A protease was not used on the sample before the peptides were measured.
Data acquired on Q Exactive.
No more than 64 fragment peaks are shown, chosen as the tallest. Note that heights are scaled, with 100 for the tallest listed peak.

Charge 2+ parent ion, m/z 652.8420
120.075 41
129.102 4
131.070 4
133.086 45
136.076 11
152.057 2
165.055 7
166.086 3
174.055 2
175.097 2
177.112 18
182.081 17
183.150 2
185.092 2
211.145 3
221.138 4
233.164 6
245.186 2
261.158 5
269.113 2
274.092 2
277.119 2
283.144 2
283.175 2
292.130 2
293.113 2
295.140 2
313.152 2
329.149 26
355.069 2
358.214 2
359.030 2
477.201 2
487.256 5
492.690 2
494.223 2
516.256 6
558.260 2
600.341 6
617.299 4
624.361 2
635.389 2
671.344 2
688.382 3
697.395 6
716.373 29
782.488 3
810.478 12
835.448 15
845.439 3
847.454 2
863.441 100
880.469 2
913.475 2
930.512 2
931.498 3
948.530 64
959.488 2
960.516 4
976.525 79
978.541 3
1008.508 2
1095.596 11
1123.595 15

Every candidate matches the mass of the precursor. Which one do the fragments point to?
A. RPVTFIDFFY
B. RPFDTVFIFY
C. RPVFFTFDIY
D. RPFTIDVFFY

RPFDTVFIFY, candidate B.

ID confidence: 99%
What each peak is:
182.081  y1
329.149  y2
516.256  b4
617.299  b5
716.373  b6
863.441  b7
976.525  b8
1123.595  b9
688.382  a6
835.448  a7
948.530  a8
1095.596  a9
233.164  internal FI-CO
261.158  internal FI
136.076  imm Y
Probably mixed in: IPIFEPLPSQY (2+, m/z 652.35): b2 211.145, y4 494.223, b5 600.341, b6 697.395, b7 810.478